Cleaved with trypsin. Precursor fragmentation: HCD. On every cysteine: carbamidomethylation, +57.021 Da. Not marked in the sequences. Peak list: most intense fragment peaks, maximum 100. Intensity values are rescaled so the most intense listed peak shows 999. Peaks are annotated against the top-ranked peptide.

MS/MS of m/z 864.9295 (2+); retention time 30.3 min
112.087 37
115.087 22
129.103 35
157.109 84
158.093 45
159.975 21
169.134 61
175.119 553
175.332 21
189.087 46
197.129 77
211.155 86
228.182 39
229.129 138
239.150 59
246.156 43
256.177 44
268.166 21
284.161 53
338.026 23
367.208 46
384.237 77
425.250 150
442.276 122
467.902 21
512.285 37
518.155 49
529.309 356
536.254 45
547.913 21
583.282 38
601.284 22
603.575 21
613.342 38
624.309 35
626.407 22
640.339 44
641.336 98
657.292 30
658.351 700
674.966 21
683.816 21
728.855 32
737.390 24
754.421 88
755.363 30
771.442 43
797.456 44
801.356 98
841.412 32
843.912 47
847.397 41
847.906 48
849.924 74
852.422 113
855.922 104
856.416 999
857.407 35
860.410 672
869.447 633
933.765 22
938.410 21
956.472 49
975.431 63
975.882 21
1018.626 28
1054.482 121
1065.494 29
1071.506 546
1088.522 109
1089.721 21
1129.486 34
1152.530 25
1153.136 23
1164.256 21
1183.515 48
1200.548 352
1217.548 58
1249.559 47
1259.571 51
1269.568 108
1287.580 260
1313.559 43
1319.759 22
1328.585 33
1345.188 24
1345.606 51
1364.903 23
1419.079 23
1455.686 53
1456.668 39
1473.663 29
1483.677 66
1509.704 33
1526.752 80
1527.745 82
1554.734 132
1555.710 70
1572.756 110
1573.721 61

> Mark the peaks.
175.119  y(1)
246.156  y(2)
442.276  y(4)
529.309  y(5)
658.351  y(6)
860.410  y(8)
975.431  y(9)
1088.522  y(10)
1345.606  y(12)
1473.663  y(13)
1572.756  y(14)
256.177  b(2)
384.237  b(3)
641.336  b(5)
754.421  b(6)
869.447  b(7)
956.472  b(8)
1071.506  b(9)
536.254  b(9)++
1200.548  b(10)
1287.580  b(11)
1554.734  b(14)
157.109  y(1)-H2O
158.093  y(1)-NH3
229.129  y(2)-NH3
425.250  y(4)-NH3
640.339  y(6)-H2O
755.363  y(7)-H2O
1328.585  y(12)-NH3
1455.686  y(13)-H2O
1456.668  y(13)-NH3
1555.710  y(14)-NH3
239.150  b(2)-NH3
367.208  b(3)-NH3
624.309  b(5)-NH3
737.390  b(6)-NH3
852.422  b(7)-NH3
1054.482  b(9)-NH3
1183.515  b(10)-NH3
1269.568  b(11)-H2O
683.816  b(12)-H2O++
228.182  a(2)
613.342  a(5)
1526.752  a(14)
855.922  prec-H2O++
856.416  prec-NH3++
169.134  internal PV-CO
197.129  internal PV
268.166  internal PVA
284.161  internal SPV
112.087  Imm-R-NH3
1527.745  a(14) isotope

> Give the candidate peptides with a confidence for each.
{"RVQQEIDSDESPVAR": "99%"}

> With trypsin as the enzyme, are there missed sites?
The enzyme failed to cut after R1, giving a count of 1.

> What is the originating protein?
Actin remodeling regulator NHS (NHS, Q6T4R5), residues 408 to 422.